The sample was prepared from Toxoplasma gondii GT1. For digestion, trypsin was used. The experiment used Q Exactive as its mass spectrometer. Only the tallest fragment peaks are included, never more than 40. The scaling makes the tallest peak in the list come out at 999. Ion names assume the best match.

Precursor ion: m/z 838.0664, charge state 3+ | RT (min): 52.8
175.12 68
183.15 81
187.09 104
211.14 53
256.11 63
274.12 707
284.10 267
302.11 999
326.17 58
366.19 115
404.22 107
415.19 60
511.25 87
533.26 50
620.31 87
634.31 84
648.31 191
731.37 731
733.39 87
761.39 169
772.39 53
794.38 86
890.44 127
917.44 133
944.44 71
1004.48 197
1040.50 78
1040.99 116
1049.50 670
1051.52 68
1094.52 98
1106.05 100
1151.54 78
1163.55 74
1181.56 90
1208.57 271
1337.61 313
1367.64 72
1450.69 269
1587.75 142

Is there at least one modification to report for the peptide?
No, nothing to report.

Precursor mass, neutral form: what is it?
Taking the proton mass 1.00728 off the m/z and then multiplying by 3 gives 2511.177 Da.

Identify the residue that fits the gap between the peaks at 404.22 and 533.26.
The gap is 129.04, which matches glutamate (E), residue mass 129.04.

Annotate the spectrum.
- y1+ +R, 175.12
- y4+ +TGA, 404.22
- y5+ +E, 533.26
- y6+ +T, 634.31
- y7+ +P, 731.37
- y7++, 366.19
- y8+ +W, 917.44
- y9+ +S, 1004.48
- y10+ +F, 1151.54
- y11+ +G, 1208.57
- y12+ +E, 1337.61
- y13+ +L, 1450.69
- y14+ +H, 1587.75
- y14++, 794.38
- y17++ +DNA, 944.44
- y19++ +PI, 1049.50
- y20++ +L, 1106.05
- b2+ +DW, 302.11
- b3+ +L, 415.19
- y19-H2O++, 1040.50
- y19-NH3++, 1040.99
- b2-H2O+, 284.10
- a2+, 274.12
- internal LP-CO, 183.15
- internal LP, 211.14
- internal PID, 326.17
- internal PIDNA, 511.25
- internal PIDNAH, 648.31

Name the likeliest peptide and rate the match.
DWLPIDNAHLEGFSWPTETGAR
Conf.: firm, 99%

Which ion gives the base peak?
m/z 302.11 is identified as b2+, representing the first 2 residues (DW), charge 1+.

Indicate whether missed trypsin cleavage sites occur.
Missed sites: 0.

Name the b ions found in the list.
b2 and b3.